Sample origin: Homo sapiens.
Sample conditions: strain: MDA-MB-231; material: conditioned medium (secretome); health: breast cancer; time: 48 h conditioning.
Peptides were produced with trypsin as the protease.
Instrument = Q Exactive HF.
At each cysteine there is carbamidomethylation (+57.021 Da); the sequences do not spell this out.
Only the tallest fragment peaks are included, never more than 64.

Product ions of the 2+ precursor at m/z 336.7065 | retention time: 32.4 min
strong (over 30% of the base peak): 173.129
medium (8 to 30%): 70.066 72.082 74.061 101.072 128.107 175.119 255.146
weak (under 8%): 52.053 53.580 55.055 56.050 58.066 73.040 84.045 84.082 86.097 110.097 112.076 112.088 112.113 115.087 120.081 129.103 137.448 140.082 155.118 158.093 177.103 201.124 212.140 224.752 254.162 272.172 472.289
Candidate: KAGTPAK
Reliability: 60%
Competing matches: none of these, probability 40%
Neutral mass: 671.398 Da
Peak assignments: 70.066 = imm(P), 74.061 = imm(T), 84.082 = imm(K-NH3), 129.103 = y1-H2O, 201.124 = y2-NH3